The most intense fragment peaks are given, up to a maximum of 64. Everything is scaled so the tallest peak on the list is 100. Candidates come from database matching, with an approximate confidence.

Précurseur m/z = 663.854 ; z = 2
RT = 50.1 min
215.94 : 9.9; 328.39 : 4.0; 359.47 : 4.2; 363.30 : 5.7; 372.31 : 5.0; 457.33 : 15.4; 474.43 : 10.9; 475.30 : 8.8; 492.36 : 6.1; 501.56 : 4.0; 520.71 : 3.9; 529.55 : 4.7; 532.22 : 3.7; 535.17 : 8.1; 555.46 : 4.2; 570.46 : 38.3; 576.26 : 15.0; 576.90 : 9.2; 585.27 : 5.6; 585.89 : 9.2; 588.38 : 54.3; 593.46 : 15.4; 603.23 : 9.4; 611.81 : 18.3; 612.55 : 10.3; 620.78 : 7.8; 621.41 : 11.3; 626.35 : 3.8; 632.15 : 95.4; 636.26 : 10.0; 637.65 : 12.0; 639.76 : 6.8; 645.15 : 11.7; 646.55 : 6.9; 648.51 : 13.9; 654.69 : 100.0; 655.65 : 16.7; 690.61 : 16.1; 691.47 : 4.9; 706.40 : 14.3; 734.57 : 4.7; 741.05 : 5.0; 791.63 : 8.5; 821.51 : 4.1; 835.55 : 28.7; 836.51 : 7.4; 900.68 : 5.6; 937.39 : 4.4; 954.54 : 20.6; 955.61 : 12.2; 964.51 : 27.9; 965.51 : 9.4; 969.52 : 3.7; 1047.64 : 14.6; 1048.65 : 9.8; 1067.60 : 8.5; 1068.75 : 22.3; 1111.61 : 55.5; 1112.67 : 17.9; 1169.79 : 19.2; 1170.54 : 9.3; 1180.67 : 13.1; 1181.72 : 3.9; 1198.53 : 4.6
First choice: SKFEELSM[Oxidation]VLK (firm)
Modified residues: oxidation on M8
Calculated monoisotopic mass: 1325.6901 Da
Bonds covered: 9 of 10
Residues whose order the peaks leave open: S1-K2
Assigned peaks: y(3)+ (359.47) | y(5)+ (593.46) | y(6)+ (706.40) | y(7)+ (835.55) | y(8)+ (964.51) | y(9)+ (1111.61) | b(3)+ (363.30) | b(4)+ (492.36) | b(5)+ (621.41) | b(6)+ (734.57) | b(7)+ (821.51) | b(9)+ (1067.60) | b(10)+ (1180.67) | b(4)-H2O+ (474.43) | b(5)-H2O+ (603.23) | precursor-H2O++ (654.69) | y(7)+ 13C (836.51) | y(8)+ 13C (965.51) | y(9)+ 13C (1112.67) | b(10)+ 13C (1181.72)

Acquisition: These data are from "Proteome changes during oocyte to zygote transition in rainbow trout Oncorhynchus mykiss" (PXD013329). The sample comes from Oncorhynchus mykiss. The proteins were cleaved with trypsin. Tandem mass spectra were obtained on LTQ Orbitrap Elite by means of CID fragmentation. Expect fragment mass errors of up to 0.5 m/z.